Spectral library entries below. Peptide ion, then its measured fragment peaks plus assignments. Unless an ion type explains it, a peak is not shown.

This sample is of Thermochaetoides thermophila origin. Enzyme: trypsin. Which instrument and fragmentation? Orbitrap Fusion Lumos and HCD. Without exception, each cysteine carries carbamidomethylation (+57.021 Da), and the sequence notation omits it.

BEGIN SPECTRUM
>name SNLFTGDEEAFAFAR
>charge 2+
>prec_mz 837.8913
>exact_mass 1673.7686
mass/charge|norm. int.|annotation
184.07|1.3|b2-18
185.06|7.4|b2-17
200.14|1.3|int. NL-28
202.08|100.0|b2
219.11|1.7|int. AF
221.13|2.3|int. FT-28
228.13|1.8|int. NL
233.16|5.5|int. LF-28
246.16|6.5|y2
249.12|4.1|int. FT
261.16|3.4|int. LF
287.17|6.4|a3
297.16|4.2|b3-18
298.14|3.2|b3-17
315.17|44.8|b3
344.20|1.7|int. LFT-18
362.21|2.8|int. LFT
375.20|1.4|int. NLF
376.20|2.3|y3-17
393.23|7.8|y3
434.24|3.3|a4
444.22|1.4|b4-18
462.23|2.3|b4
464.26|10.0|y4
528.24|1.5|y9^2+
546.26|2.3|b5-17
611.33|12.6|y5
671.81|2.5|y12-18^2+
680.81|1.6|y12^2+
682.37|16.4|y6
728.35|1.9|y13-18^2+
811.41|16.3|y7
922.44|2.6|y8-18
940.45|25.5|y8
1038.46|2.1|y9-17
1055.48|13.4|y9
1094.49|1.6|y10-18
1112.50|62.3|y10
1195.53|3.1|y11-18
1213.55|79.1|y11
1342.60|4.6|y12-18
1360.61|36.4|y12
1473.70|3.2|y13
1474.70|4.2|y13 isotope
END SPECTRUM
P(correct): 99%

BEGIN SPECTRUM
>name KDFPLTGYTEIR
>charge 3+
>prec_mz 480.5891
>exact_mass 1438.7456
mass/charge|norm. int.|annotation
183.15|6.2|int. PL-28
197.13|4.4|int. LT-18
211.14|6.6|int. PL
215.14|3.3|int. LT
226.12|5.8|b2-18
231.10|6.4|int. TE
244.13|6.0|b2
245.13|5.6|int. FP
271.18|8.7|y2-17
288.20|54.5|y2
294.18|3.9|int. PLT-18
304.13|3.3|int. TGY-18
312.19|7.0|int. PLT
322.14|4.3|int. TGY
341.18|12.0|y5^2+
342.69|9.9|b6-18^2+
360.16|6.6|int. DFP
360.69|15.1|y6-18^2+
369.21|3.9|int. PLTG
371.20|3.9|b7-18^2+
373.19|9.8|b3-18
391.20|35.1|b3
399.24|4.3|y3-18
411.21|4.6|y7-18^2+
417.25|27.9|y3
460.26|3.3|a4
470.24|8.9|b4-18
474.58|4.8|parent-18^3+
488.25|46.6|b4
516.28|8.0|y9-18^2+
518.29|100.0|y4
573.34|7.6|a5
583.32|5.0|b5-18
601.33|32.0|b5
681.36|40.0|y5
684.37|5.4|b6-18
702.38|8.0|b6
720.37|14.4|y6-18
731.41|3.9|a7
738.38|87.7|y6
741.39|10.3|b7-18
759.40|20.1|b7
821.41|12.3|y7-18
839.42|46.8|y7
END SPECTRUM
P(correct): 99%

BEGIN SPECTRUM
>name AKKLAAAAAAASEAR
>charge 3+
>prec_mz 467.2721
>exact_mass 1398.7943
mass/charge|norm. int.|annotation
200.14|6.0|b2
214.12|13.2|int. AAA
229.13|5.6|y2-17
231.62|2.6|y4^2+
246.16|36.2|y2
285.16|6.7|int. AAAA
288.12|2.7|int. ASE
293.65|3.3|y6-18^2+
327.72|9.0|b7^2+
354.23|3.4|b8-18^2+
363.24|12.4|b8^2+
375.20|12.8|y3
384.26|4.1|int. KLAA
398.76|11.8|b9^2+
434.27|4.7|b10^2+
441.32|3.5|b4
445.21|3.9|y4-17
462.23|71.5|y4
484.36|2.9|a5
512.36|10.5|b5
515.26|5.2|y5-18
533.27|100.0|y5
583.39|23.9|b6
586.30|5.0|y6-18
604.30|90.5|y6
626.43|2.6|a7
654.43|39.9|b7
675.34|53.1|y7
725.47|40.4|b8
746.38|14.7|y8
796.50|18.0|b9
817.41|2.6|y9
867.54|5.1|b10
END SPECTRUM
P(correct): 99%